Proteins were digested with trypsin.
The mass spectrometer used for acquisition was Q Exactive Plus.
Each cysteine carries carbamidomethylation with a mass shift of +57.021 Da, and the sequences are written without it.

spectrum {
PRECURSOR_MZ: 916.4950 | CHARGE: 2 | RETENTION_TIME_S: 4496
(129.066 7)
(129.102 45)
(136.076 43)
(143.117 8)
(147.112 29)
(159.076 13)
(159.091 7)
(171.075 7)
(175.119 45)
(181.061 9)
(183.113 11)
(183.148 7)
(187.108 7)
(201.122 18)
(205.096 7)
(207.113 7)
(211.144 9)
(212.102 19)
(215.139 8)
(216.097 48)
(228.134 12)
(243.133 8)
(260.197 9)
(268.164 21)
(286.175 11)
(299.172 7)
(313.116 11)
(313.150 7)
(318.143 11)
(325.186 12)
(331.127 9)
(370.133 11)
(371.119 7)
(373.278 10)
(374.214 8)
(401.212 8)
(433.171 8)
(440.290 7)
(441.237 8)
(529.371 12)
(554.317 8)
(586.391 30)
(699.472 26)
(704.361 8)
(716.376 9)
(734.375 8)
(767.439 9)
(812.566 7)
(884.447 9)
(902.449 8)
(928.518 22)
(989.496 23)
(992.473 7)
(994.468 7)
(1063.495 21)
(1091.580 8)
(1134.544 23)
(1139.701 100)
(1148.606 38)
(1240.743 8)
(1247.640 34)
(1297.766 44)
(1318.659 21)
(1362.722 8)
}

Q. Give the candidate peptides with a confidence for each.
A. SQDGFGTPTEILGGVLLK
Confidence: high

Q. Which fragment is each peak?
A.
- 1139.701: y11
- 216.097: b2
- 129.102: y1-H2O
- 1297.766: y13
- 586.391: y6
- 147.112: y1
- 699.472: y7
- 228.134: int. LGG
- 529.371: y5
- 370.133: b4-H2O
- 313.116: b3-H2O
- 373.278: y3
- 331.127: b3
- 260.197: y2
- 441.237: int. PTEI
- 554.317: int. PTEIL
- 1240.743: y12
- 371.119: b4-NH3
- 812.566: y8

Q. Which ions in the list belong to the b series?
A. b2 and b3.

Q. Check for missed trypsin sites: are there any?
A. None.

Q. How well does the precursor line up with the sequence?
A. Calc. m/z 916.4936, error +1.5 ppm.

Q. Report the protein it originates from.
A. Saccharopine dehydrogenase NADP binding domain-containing protein (PHATRDRAFT_41409, B7GE54), residues 1452 to 1469.